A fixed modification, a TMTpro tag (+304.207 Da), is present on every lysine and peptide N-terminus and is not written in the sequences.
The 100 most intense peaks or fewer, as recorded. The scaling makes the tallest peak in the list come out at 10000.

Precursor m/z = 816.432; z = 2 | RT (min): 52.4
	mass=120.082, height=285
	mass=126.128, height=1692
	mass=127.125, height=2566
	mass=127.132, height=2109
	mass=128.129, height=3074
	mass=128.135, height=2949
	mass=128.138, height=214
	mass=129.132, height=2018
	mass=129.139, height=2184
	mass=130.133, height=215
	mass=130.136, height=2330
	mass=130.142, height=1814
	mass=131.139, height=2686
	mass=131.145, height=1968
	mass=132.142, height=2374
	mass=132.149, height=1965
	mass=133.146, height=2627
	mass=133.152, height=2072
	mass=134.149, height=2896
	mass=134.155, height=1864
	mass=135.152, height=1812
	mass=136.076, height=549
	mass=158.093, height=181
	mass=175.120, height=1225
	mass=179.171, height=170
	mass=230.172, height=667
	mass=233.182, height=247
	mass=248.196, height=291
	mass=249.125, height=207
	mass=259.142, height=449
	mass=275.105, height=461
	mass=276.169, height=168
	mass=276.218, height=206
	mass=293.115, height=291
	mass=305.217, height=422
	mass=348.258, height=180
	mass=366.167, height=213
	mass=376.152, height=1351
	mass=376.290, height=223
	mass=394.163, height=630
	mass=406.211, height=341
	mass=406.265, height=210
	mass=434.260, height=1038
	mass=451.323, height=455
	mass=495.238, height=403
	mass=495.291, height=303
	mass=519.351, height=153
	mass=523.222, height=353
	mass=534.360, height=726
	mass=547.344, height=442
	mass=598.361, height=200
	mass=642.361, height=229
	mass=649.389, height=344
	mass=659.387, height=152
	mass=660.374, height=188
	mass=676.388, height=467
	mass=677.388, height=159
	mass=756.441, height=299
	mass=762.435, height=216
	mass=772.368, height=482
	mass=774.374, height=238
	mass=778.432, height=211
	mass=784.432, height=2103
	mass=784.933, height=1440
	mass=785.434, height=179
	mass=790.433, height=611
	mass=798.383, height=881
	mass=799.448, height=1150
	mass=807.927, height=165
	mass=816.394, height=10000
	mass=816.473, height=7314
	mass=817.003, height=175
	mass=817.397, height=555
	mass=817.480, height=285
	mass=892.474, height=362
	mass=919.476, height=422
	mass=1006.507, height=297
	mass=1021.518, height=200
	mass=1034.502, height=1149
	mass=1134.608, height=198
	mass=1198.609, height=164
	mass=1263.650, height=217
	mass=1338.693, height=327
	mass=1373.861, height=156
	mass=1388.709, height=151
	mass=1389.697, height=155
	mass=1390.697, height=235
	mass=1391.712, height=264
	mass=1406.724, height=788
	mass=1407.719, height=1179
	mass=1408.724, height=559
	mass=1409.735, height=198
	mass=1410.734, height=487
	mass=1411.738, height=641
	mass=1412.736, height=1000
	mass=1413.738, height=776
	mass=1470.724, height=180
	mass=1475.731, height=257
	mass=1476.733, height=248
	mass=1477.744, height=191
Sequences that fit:
#1 EIENEDM[Oxidation]K [secure, 99%]
Molecular formula: C56[13C]14H116N12[15N]4O25S
Monoisotopic mass: 1630.8369 Da
Intensity explained: 58%
Backbone bonds with an ion: 7 of 7
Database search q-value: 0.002
Source protein: Protein diaphanous homolog 1 (Diaph1, O08808)
Location: 343-350
Organism: Mus musculus
Observed mass: 1630.849 Da
Peak labels: 126.13 [reporter]; 127.13 [reporter]; 127.13 [reporter]; 128.13 [reporter]; 128.14 [reporter]; 128.14 [reporter]; 129.13 [reporter]; 129.14 [reporter]; 130.13 [reporter]; 130.14 [reporter]; 130.14 [reporter]; 131.14 [reporter]; 131.15 [reporter]; 132.14 [reporter]; 132.15 [reporter]; 133.15 [reporter]; 133.15 [reporter]; 134.15 [reporter]; 134.16 [reporter]; 135.15 [reporter]; 305.22 [whole tag]; 406.27 [a1]; 434.26 [b1]; 451.32 [y1]; 519.35 [a2]; 534.36 [y2-CH4SO]; 547.34 [b2]; 598.36 [y2]; 649.39 [y3-CH4SO]; 676.39 [b3]; 677.39 [b3+i]; 762.44 [a4]; 778.43 [y4-CH4SO]; 784.43 [precursor-CH4SO(2+)]; 784.93 [precursor-CH4SO(2+)+i]; 785.43 [precursor-CH4SO(2+)+2i]; 790.43 [b4]; 892.47 [y5-CH4SO]; 919.48 [b5]; 1006.51 [a6]; 1021.52 [y6-CH4SO]; 1034.50 [b6]; 1134.61 [y7-CH4SO]; 1198.61 [y7]

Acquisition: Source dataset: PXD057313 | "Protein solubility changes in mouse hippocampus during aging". Sample: Mus musculus. Recorded for this sample: run type: fraction series; material: hippocampus; fraction: 20. Proteolysis: trypsin. Instrument used: Orbitrap Exploris 480. Fragmentation used: HCD.